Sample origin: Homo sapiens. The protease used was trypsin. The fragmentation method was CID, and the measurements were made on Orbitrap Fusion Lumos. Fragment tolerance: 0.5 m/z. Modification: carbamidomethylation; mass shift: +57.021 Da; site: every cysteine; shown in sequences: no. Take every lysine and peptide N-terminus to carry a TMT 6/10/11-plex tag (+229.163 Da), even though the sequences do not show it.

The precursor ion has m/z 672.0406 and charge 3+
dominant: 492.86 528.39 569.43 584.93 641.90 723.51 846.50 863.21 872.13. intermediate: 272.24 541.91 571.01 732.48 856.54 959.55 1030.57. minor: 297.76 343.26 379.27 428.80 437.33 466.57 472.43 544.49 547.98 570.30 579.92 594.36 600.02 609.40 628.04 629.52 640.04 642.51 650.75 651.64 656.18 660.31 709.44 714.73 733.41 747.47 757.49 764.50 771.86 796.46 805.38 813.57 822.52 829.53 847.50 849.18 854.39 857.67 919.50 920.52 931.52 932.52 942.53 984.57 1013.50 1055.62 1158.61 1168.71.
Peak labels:
272.24: y2
472.43: y4
569.43: y5
732.48: y6
846.50: y7
959.55: y8
1030.57: y9
1158.61: y10
579.92: y10²⁺
629.52: y11²⁺
594.36: b3
297.76: b3²⁺
757.49: b4
379.27: b4²⁺
856.54: b5
428.80: b5²⁺
984.57: b6
492.86: b6²⁺
1055.62: b7
528.39: b7²⁺
1168.71: b8
584.93: b8²⁺
641.90: b9²⁺
723.51: b10²⁺
822.52: b12²⁺
872.13: b13²⁺
920.52: b14²⁺
942.53: y8-NH3
571.01: y10-H2O²⁺
863.21: b13-H2O²⁺
570.30: y5 iso1
733.41: y6 iso1
847.50: y7 iso1
857.67: b5 iso1
Shortlist:
- HNIYVQAINYPTVPR (prob. 0.99)
From protein: 5-aminolevulinate synthase, non-specific, mitochondrial (ALAS1, P13196) | Location: 551-565 | Organism: Homo sapiens | Order not fixed by the main ion series: H1-I3